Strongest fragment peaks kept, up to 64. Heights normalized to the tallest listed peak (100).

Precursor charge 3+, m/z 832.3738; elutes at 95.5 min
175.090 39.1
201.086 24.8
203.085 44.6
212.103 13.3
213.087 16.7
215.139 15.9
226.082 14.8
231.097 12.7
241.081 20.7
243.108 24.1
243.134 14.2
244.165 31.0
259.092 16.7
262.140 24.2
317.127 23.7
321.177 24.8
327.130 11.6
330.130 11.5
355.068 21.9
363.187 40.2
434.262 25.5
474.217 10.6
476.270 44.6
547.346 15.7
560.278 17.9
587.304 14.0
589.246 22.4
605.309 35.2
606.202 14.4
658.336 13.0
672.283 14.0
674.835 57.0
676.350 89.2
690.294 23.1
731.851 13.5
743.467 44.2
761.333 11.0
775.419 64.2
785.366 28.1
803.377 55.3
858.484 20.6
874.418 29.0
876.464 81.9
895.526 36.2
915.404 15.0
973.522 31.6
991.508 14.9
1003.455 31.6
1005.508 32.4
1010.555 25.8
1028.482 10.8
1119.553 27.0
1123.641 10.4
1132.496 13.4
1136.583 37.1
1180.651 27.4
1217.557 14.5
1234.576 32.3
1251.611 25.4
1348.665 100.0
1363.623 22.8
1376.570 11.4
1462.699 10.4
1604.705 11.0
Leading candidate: TDKEDTIAEEEDNETVAELTDK (confidence 0.99)
Modifications: none | Molecular formula: C101H163N25O48 | Theoretical neutral mass: 2494.1082 Da | Precursor error: -3.5 ppm | Observed mass: 2494.100 Da | Order not fixed by the main ion series: T1-E4, D21-K22
Matched peaks: 201.09 [int. AE] | 213.09 [int. ET-H2O] | 215.14 [int. TI] | 231.10 [int. ET] | 241.08 [int. EE-H2O] | 243.13 [int. EL] | 259.09 [int. EE] | 262.14 [y2] | 330.13 [int. AEE] | 363.19 [y3] | 474.22 [b4] | 476.27 [y4] | 560.28 [y10^2] | 587.30 [y5-H2O] | 589.25 [b5] | 605.31 [y5] | 658.34 [y6-H2O] | 672.28 [b6-H2O] | 676.35 [y6] | 690.29 [b6] | 775.42 [y7] | 785.37 [b7-H2O] | 803.38 [b7] | 874.42 [b8] | 876.46 [y8] | 1003.46 [b9] | 1005.51 [y9] | 1119.55 [y10] | 1132.50 [b10] | 1217.56 [y11-NH3] | 1234.58 [y11] | 1363.62 [y12] | 1376.57 [b12]
Apparently also in the isolation window: AMNPDYDDPVILSSK/2 at m/z 832.90, with 203.09 [b2] | 317.13 [b3] | 321.18 [y3] | 434.26 [y4] | 547.35 [y5] | 743.47 [y7] | 973.52 [y9] | 1136.58 [y10] | 1251.61 [y11] | 1348.67 [y12] | 1462.70 [y13]

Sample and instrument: The sample analysed here came from Arabidopsis thaliana. The sample: material: seedlings; time: 8 days growth, 6 h biotin labelling; medium: liquid medium; extract: streptavidin-purified biotinylated proteins, on-bead trypsin digest. The protease here was trypsin. The instrument used was Q Exactive Plus.